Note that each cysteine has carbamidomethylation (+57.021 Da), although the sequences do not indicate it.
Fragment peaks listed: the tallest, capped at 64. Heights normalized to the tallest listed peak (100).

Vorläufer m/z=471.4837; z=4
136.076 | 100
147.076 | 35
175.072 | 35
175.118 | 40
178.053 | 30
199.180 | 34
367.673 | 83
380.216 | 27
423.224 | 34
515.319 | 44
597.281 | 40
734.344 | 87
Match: SSVKENEYLVHCYVR (prob. 90%)
Calculated monoisotopic mass: 1881.9043 Da
Protein: YKT6 (Yeast v-SNARE) homolog (ykt-6, Q9TXZ9)
Protein positions: 59-73
Organism: Caenorhabditis elegans
Assigned peaks:
136.076 | 100 imm. Y
147.076 | 35 a2
175.072 | 35 b2
175.118 | 40 y1
178.053 | 30 ?
199.180 | 34 ?
367.673 | 83 y5(2+)
380.216 | 27 ?
423.224 | 34 ?
515.319 | 44 ?
597.281 | 40 y4
734.344 | 87 y5

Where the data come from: Sample origin: Caenorhabditis elegans. Experimental condition: material: whole animals, neuronal proteins labelled by TurboID; genotype: pkc-1(nj3) loss of function; pan-neuronal TurboID; time: young adult; extract: streptavidin-enriched proteins, total peptides. Digestion was done with trypsin. Which instrument and fragmentation? Q Exactive HF and HCD.